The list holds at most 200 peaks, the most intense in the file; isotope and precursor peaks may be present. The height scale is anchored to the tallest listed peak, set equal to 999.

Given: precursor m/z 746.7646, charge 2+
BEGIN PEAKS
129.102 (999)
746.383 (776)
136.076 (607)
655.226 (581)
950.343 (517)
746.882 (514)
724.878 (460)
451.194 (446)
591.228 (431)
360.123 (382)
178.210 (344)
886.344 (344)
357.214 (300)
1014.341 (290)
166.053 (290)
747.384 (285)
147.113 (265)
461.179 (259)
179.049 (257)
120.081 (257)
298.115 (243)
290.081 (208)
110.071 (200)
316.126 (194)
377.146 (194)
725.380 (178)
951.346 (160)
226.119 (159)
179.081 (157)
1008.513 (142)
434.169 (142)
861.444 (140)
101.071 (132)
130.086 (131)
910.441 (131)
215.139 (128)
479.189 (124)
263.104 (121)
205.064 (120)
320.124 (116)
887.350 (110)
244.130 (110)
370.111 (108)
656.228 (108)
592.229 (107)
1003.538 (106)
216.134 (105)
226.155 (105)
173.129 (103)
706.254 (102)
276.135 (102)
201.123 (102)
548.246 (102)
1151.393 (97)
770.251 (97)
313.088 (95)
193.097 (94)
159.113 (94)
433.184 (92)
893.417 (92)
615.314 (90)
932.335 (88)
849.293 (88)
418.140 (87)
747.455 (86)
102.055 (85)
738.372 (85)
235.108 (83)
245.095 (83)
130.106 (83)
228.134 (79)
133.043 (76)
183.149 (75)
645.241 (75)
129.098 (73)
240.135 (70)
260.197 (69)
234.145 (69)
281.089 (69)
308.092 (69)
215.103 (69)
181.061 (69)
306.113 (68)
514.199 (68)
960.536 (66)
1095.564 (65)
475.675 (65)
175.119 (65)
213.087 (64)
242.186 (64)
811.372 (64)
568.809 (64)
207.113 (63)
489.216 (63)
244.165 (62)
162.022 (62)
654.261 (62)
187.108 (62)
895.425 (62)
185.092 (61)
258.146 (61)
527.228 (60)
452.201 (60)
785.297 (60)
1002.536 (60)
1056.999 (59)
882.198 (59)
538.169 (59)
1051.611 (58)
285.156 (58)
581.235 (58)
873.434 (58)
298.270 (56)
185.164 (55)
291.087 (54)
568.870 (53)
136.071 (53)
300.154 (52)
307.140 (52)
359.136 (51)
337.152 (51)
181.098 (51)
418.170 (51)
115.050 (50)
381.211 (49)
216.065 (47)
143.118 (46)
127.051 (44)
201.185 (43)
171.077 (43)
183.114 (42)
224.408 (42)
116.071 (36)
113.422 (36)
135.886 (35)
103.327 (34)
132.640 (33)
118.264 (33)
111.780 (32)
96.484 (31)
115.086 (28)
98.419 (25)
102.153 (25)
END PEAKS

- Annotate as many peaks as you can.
  102.055 is y1-CH4SO, 127.051 is b2-H2O, 136.076 is imm Y, 166.053 is y1, 298.115 is b5-H2O, 306.113 is y3-CH4SO, 313.088 is y2, 316.126 is b5, 370.111 is y3, 451.194 is a6, 452.201 is a6 13C, 461.179 is b6-H2O, 479.189 is b6, 591.228 is y6-CH4SO, 592.229 is y6-CH4SO 13C, 655.226 is y6, 656.228 is y6 13C, 706.254 is y7-CH4SO, 770.251 is y7, 950.343 is y9-CH4SO, 951.346 is y9-CH4SO 13C, 1014.341 is y9

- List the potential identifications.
    SGGGGYPM[Oxidation]DPGMGM[Oxidation]M[Oxidation], probability 0.95

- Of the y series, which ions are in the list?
  y1, y2, y3, y6, y7 and y9.

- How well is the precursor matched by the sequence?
  The error is +0.5 ppm, given a calculated m/z of 746.7642.

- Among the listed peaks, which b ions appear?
  b5 and b6.

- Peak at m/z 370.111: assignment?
  At m/z 370.111: y3, corresponding to the last 3 residues (GMM), charge 1+.